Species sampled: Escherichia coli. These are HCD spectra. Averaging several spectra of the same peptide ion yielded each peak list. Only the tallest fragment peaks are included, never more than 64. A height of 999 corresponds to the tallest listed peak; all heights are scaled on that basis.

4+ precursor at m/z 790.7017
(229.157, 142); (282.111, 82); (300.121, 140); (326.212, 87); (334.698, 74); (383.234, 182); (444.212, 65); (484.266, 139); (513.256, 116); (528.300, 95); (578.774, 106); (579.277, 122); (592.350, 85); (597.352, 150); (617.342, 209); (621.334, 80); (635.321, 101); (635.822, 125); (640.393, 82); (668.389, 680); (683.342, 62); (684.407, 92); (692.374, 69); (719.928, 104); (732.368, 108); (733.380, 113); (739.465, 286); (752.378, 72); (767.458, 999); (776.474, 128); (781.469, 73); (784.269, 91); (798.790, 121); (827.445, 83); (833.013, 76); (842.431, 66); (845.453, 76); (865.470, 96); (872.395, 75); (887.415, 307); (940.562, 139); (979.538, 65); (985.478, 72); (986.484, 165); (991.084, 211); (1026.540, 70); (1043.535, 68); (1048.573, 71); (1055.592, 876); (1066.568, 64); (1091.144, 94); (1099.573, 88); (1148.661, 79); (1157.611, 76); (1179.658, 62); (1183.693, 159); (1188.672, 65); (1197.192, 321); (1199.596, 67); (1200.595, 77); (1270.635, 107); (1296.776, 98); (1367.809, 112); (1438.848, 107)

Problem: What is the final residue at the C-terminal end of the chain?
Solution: Arginine, R.

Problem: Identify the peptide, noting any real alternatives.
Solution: NRNVIAVPDSLTSQLLAALKPLIDQGGLSR (firm, 99%)

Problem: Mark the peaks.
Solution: 767.458 (b7), 1055.592 (y10), 668.389 (b6), 1197.192 (y23^2), 739.465 (a7), 991.084 (y19^2), 617.342 (y6), 1183.693 (y11), 597.352 (b5), 300.121 (int. PDS), 940.562 (y18^2), 484.266 (b4), 776.474 (y15^2), 1367.809 (y13), 732.368 (y7), 1438.848 (y14), 719.928 (y14^2), 1296.776 (y12), 528.300 (y10^2), 1091.144 (y21^2), 684.407 (y13^2), 592.350 (y11^2), 827.445 (y8-H2O), 282.111 (int. PDS-H2O), 640.393 (a6), 1148.661 (y22^2), 845.453 (y8), 833.013 (y16^2), 334.698 (b6^2), 1188.672 (y23-NH3^2), 979.538 (b9), 1066.568 (b10), 1179.658 (b11)

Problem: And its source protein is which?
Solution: USG-1 protein (usg, P08390), residues 123 to 152.

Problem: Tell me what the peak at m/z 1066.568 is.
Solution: Ion: b10. m/z: 1066.568. Corresponds to the first 10 residues (NRNVIAVPDS), charge 1+.